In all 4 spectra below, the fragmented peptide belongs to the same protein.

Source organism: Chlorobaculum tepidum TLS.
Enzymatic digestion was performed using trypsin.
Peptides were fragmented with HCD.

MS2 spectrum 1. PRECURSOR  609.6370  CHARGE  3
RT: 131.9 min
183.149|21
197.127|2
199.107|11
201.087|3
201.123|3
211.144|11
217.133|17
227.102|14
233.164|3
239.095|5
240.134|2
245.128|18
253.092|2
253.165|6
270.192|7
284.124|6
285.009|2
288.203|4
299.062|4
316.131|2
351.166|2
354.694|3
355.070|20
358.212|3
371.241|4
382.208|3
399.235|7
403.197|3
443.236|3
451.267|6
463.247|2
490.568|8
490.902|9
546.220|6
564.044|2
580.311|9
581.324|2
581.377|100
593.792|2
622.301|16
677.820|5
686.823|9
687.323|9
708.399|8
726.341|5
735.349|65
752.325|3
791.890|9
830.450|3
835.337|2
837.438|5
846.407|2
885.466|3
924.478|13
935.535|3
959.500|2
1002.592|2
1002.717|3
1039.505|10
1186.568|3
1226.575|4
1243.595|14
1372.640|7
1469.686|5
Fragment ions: 183.149: int PL-CO, 199.107: int PE-CO, 211.144: int PL, 217.133: a2, 227.102: int PE, 245.128: b2, 270.192: y2-H2O, 284.124: int PEG, 288.203: y2, 358.212: b3, 451.267: y3, 490.568: y12+++, 490.902: y12+++ isotope, 546.220: int PEGFD, 580.311: y4, 593.792: y9++, 622.301: y10++, 677.820: y11-H2O++, 686.823: y11++, 687.323: y11++ isotope, 708.399: y5, 726.341: y12-H2O++, 735.349: y12++, 791.890: y13++, 837.438: y6, 924.478: y7, 1039.505: y8, 1186.568: y9, 1226.575: y10-NH3, 1243.595: y10, 1372.640: y11, 1469.686: y12
Matches:
1. FPLPEGFDSEKEYLR | 99%

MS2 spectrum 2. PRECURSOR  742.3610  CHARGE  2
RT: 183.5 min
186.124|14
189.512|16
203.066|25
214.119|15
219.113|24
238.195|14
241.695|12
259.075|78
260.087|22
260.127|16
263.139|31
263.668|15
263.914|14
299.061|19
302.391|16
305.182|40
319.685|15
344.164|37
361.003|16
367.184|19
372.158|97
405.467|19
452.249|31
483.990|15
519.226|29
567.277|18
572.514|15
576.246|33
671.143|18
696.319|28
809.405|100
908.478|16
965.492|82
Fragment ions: 186.124: y2-H2O, 259.075: b2, 305.182: y3, 344.164: a3, 372.158: b3, 452.249: y4, 519.226: b4, 567.277: y5, 576.246: b5, 696.319: y6, 809.405: y7, 908.478: y8, 965.492: y9
Matches:
1. [-17.0265]-QM[+15.9949]LFGVLEDFTGK | 99%

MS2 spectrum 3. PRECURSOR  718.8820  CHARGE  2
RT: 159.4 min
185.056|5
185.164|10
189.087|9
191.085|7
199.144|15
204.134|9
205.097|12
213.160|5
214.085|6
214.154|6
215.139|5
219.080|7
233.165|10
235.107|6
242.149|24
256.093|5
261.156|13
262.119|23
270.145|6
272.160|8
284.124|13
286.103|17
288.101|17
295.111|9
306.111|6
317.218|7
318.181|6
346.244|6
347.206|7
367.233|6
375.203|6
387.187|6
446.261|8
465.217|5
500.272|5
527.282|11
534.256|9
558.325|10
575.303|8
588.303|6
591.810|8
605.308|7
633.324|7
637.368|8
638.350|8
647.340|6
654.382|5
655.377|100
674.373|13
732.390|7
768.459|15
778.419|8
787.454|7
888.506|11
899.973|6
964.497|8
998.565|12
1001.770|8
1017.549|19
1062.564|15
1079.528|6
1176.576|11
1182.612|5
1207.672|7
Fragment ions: 205.097: b2, 261.156: y2, 262.119: b3, 318.181: int FGI, 347.206: a4, 375.203: b4, 465.217: int GIFM[+15.9949], 558.325: y5, 605.308: b6-CH4SO, 637.368: y6-H2O, 638.350: y6-NH3, 655.377: y6, 768.459: y7, 998.565: y9-CH4SO, 1062.564: y9
Matches:
1. GFGIFM[+15.9949]LPPSINK | 99%

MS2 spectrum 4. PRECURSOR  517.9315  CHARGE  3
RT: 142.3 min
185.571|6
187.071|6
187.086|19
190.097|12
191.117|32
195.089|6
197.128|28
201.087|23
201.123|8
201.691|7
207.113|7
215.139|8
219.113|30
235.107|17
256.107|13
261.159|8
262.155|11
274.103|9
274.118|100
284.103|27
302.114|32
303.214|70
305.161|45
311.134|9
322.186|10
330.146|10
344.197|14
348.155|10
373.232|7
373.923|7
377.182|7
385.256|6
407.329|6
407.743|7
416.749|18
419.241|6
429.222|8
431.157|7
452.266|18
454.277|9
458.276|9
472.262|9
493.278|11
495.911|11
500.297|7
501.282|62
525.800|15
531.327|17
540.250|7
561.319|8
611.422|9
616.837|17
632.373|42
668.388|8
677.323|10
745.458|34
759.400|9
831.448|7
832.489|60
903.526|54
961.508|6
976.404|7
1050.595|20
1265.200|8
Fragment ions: 191.117: int AF-CO, 197.128: int LT-H2O, 201.087: int EA, 201.123: int SL, 215.139: int LT, 219.113: int AF, 274.118: a2, 284.103: b2-H2O, 302.114: b2, 303.214: y2, 330.146: int EAF-H2O, 348.155: int EAF, 373.232: y6++, 377.182: int AFAS, 407.743: y7-H2O++, 416.749: y7++, 431.157: b3, 452.266: y8++, 525.800: y9++, 531.327: y4, 561.319: y10++, 616.837: y11-H2O++, 632.373: y5, 745.458: y6, 832.489: y7, 903.526: y8, 1050.595: y9
Matches:
1. DWEAFASLTLDKR | 99%

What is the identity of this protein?
DNA polymerase III subunit alpha (dnaE, Q8KE50).

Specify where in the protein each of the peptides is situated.
FPLPEGFDSEKEYLR (288-302), GFGIFMLPPSINK (832-844), DWEAFASLTLDKR (1004-1016), QMLFGVLEDFTGK (1043-1055).

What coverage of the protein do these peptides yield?
The sequence coverage is 54 of 1190 residues, equal to 5%.